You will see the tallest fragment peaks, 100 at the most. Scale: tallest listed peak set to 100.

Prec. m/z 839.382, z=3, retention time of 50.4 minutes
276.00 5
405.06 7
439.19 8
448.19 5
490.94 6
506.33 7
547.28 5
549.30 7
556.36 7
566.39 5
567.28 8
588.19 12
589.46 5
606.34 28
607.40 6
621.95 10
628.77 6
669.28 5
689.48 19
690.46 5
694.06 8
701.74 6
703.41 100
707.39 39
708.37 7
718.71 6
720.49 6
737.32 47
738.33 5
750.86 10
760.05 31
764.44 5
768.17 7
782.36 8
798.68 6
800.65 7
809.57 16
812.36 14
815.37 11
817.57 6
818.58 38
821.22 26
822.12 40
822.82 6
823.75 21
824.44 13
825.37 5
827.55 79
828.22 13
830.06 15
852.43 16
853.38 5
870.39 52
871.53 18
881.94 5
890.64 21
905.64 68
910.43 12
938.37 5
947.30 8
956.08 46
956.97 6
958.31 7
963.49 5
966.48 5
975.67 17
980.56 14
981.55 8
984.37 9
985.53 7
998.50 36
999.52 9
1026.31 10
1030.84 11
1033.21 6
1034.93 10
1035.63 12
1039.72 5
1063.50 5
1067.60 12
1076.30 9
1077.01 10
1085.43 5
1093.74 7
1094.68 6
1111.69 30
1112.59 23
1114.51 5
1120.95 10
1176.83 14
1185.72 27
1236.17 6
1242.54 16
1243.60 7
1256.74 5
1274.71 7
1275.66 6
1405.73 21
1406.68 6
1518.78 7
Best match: M[Oxidation]QYQGLTM[Oxidation]EQYLQYTGTTAEK (near certain, 99%)
Modifications: oxidation on M1 and oxidation on M8
Formula: C108H166N26O39S2
Source protein: Trigger factor (tig, A0A1M6FL79)
Position in protein: 323-343
Organism: Butyrivibrio fibrisolvens
Order not fixed by the main ion series: M1-Y3, G5-L6, T7-E9, T18-E20
Fragment assignments: 439.19 b3, 448.19 y4, 549.30 y5, 556.36 y10++, 567.28 b4, 606.34 y6, 607.40 y6 13C, 621.95 b10++, 703.41 b11++, 707.39 y7, 708.37 y7 13C, 737.32 b6, 738.33 b6 13C, 750.86 b12-H2O++, 760.05 b12++, 823.75 b13++, 852.43 y8-H2O, 870.39 y8, 871.53 y8 13C, 890.64 y15++, 905.64 b14++, 956.08 b15++, 975.67 y17++ or b16-H2O++, 980.56 y9-H2O, 984.37 b16++, 998.50 y9, 999.52 y9 13C, 1034.93 b17++, 1039.72 y18++, 1111.69 y10, 1112.59 y10 13C, 1114.51 b9, 1120.95 b19++ or y19++, 1185.72 b20++, 1242.54 b10, 1243.60 b10 13C, 1274.71 y11, 1275.66 y11 13C, 1405.73 b11, 1406.68 b11 13C, 1518.78 b12

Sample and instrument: Sample details: medium: YCFA medium. Protein digestion was performed with trypsin. Ions fragmented via CID. Expect fragment mass errors of up to 0.5 m/z.